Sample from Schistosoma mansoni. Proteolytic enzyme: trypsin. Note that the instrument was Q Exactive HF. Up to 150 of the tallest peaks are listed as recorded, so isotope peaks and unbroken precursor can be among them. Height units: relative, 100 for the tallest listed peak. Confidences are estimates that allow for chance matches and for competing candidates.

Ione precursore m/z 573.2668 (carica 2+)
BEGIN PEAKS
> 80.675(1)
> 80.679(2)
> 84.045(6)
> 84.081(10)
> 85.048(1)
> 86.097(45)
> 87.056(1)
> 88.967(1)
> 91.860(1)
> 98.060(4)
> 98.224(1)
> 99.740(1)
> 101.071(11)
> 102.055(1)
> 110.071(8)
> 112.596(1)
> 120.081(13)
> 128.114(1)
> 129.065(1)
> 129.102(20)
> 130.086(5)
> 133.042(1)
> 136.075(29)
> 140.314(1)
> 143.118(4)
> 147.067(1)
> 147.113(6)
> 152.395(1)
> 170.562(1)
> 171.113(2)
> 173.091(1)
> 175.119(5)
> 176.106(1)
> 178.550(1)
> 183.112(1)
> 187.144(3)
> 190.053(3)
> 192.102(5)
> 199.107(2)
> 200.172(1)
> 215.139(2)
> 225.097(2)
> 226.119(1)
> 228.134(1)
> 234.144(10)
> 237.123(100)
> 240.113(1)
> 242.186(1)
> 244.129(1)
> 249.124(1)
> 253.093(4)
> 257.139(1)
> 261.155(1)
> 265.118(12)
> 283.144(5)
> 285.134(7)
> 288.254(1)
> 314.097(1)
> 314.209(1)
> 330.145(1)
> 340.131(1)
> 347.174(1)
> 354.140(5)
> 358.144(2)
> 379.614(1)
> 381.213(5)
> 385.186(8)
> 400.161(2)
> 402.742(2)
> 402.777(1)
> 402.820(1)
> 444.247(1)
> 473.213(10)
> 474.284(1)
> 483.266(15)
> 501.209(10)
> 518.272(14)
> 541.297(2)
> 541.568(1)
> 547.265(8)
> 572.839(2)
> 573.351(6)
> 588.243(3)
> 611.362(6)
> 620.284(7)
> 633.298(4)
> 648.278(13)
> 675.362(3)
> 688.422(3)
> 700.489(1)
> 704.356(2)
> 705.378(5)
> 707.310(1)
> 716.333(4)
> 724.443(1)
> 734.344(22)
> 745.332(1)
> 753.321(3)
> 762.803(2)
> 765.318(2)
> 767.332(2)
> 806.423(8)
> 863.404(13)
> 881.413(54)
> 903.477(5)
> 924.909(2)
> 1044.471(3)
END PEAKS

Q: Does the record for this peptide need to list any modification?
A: No reportable modification.

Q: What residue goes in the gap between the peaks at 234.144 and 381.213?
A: The distance between the peaks is 147.069, which fits the residue mass of phenylalanine (F), 147.068.

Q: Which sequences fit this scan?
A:
  TYFTDHFSK - 99%

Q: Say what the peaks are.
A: 84.081: Imm-K-NH3, 110.071: Imm-H, 120.081: Imm-F, 129.102: y1-H2O, 130.086: y1-NH3, 136.075: Imm-Y, 147.113: y1, 225.097: DH-CO internal, 234.144: y2, 237.123: a2, 249.124: FT internal, 253.093: DH internal, 257.139: HF-CO internal, 265.118: b2, 285.134: HF internal, 354.140: TDH internal, 381.213: y3, 400.161: DHF internal, 501.209: FTDH internal, 518.272: y4, 633.298: y5, 716.333: y6-H2O, 734.344: y6, 765.318: b6, 863.404: y7-H2O, 881.413: y7, 1044.471: y8

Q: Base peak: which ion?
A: The signal at m/z 237.123 corresponds to a2, namely the first 2 residues (TY), charge 1+, minus CO.

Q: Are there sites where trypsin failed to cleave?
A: None present.